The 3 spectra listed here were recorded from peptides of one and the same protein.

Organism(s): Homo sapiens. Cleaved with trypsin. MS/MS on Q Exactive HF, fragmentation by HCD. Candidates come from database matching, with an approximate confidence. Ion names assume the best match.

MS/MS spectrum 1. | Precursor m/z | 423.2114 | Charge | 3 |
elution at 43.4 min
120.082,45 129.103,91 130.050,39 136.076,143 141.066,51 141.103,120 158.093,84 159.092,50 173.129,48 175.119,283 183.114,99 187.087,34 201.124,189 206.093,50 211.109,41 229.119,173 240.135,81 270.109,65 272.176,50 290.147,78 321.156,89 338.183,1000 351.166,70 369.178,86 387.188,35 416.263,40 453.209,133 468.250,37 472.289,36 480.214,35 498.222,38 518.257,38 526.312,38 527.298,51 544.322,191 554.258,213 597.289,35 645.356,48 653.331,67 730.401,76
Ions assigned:
y1	175.12
y2	338.18
y3	453.21
y4	554.26
y5	653.33
b2	229.12
y1-NH3	158.09
y2-NH3	321.16
b2-H2O	211.11
b5-H2O	468.25
b6-H2O	597.29
a2	201.12
internal-EVGT	387.19
Imm-Y	136.08
Suggested sequence: VEVGTEVTDYR
Estimated confidence: secure, 99%

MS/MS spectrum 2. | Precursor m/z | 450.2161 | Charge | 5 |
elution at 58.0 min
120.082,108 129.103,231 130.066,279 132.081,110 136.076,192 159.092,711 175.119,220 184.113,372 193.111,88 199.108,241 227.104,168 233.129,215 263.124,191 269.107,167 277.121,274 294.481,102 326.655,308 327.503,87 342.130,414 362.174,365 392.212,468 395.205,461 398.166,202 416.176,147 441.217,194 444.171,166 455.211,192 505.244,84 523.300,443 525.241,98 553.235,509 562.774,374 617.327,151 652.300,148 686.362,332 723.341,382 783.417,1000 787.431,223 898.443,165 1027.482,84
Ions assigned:
y1	175.12
y3	395.21
y4	523.30
y5	686.36
y6	783.42
y6++	392.21
y7	898.44
y8	1027.48
y9++	562.77
b2	269.11
b3	416.18
b4	553.24
b4++	277.12
b5	652.30
b5++	326.66
b6	723.34
b6++	362.17
b7++	455.21
y8-H2O++	505.24
b3-H2O	398.17
a4	525.24
internal-PE-CO	199.11
internal-PE	227.10
internal-DPE	342.13
Imm-F	120.08
Imm-Y	136.08
Imm-W	159.09
Suggested sequence: HMFHVAWVDPEDPYKGYR
Estimated confidence: secure, 99%

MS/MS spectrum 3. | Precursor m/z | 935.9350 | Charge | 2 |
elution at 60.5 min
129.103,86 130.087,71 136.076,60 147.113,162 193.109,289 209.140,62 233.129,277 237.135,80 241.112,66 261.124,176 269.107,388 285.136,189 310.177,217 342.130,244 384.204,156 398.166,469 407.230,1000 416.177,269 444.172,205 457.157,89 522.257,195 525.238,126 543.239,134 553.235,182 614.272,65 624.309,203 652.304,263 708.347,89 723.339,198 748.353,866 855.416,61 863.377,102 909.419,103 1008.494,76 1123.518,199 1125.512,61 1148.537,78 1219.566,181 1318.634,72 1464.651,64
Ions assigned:
y1	147.11
y2	310.18
y3	407.23
y4	522.26
y6	748.35
y7	863.38
y9	1148.54
y10	1219.57
y11	1318.63
b2	269.11
b3	416.18
b4	553.24
b5	652.30
b6	723.34
b7	909.42
b8	1008.49
b9	1123.52
b12	1464.65
y1-H2O	129.10
y1-NH3	130.09
b3-H2O	398.17
a2	241.11
a4	525.24
a5	624.31
internal-HV-CO	209.14
internal-PY-CO	233.13
internal-HV	237.14
internal-PY	261.12
internal-FH	285.14
internal-DPE	342.13
internal-FHV	384.20
internal-DPED	457.16
Imm-Y	136.08
Suggested sequence: HMFHVAWVDPEDPYK
Estimated confidence: secure, 99%

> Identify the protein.
Acetyl-CoA carboxylase 1 (ACACA, Q13085).